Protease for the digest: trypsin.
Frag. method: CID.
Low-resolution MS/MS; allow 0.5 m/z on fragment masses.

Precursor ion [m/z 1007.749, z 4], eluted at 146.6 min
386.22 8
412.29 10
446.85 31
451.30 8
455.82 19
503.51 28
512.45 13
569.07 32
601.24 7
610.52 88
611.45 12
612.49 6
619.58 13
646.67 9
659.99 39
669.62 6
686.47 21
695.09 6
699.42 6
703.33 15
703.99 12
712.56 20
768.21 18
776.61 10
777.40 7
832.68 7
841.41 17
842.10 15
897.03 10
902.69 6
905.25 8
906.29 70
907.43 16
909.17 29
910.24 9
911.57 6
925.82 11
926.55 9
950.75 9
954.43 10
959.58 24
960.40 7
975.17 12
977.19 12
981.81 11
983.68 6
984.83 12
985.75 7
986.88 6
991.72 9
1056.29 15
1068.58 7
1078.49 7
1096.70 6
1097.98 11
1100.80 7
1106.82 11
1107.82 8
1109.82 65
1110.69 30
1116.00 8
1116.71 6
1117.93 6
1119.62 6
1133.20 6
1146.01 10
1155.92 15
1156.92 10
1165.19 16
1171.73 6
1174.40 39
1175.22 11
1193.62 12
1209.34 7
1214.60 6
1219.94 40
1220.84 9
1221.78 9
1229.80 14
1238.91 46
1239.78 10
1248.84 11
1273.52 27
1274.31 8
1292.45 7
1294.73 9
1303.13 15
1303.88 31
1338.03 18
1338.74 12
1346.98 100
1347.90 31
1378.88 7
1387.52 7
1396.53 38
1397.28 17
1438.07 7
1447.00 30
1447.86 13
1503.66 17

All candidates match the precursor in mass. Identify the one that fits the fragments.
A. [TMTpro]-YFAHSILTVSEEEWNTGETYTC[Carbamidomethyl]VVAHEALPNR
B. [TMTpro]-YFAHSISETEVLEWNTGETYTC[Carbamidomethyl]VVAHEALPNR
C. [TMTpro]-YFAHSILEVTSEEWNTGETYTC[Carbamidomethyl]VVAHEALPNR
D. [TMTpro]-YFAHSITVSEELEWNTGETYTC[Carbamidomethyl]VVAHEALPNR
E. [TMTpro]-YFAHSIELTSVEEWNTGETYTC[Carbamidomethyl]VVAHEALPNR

The answer is A.

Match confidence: 0.99
Annotated peaks:
y3: 386.22
y6: 699.42
y16++: 909.17
y17++: 959.58
y19++: 1109.82
y20++: 1174.40
y21++: 1238.91
y22++: 1303.13
y23++: 1346.98
y24++: 1396.53
y25++: 1447.00
b3: 686.47
b4++: 412.29
b5++: 455.82
b6++: 512.45
b7++: 569.07
b8++: 619.58
b10++: 712.56
b12++: 841.41
b13++: 906.29
b15++: 1056.29
b16++: 1106.82